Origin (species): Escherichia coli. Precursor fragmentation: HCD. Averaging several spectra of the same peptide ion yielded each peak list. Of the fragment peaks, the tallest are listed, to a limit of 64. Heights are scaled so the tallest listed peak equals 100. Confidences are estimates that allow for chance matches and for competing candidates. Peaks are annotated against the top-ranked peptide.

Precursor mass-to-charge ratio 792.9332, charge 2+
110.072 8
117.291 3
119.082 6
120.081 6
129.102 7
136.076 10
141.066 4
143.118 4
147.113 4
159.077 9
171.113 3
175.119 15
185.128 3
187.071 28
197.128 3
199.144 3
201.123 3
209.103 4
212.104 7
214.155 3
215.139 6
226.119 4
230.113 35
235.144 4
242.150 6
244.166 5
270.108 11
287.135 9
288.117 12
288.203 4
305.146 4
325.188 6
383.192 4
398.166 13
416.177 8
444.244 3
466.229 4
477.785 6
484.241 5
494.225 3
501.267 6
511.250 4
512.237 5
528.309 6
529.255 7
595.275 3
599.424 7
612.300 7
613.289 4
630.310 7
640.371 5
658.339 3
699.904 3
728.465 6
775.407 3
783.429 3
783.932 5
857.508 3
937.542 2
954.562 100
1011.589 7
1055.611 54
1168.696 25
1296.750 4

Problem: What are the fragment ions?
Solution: 175.119 = y1+ +R; 288.203 = y2+ +L; 699.904 = y11++; 187.071 = b2+ +GE; 288.117 = b3+ +T; 416.177 = b4+ +Q; 630.310 = b6+ +LT; 937.542 = y7-H2O+; 640.371 = y10-H2O++; 270.108 = b3-H2O+; 398.166 = b4-H2O+; 511.250 = b5-H2O+; 512.237 = b5-NH3+; 612.300 = b6-H2O+; 613.289 = b6-NH3+; 159.077 = a2+; 783.932 = precursor-H2O++; 444.244 = internal-TQLT

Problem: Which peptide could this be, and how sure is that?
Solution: GETQLTPEEK[Propionamide]LLR
Conf.: 99%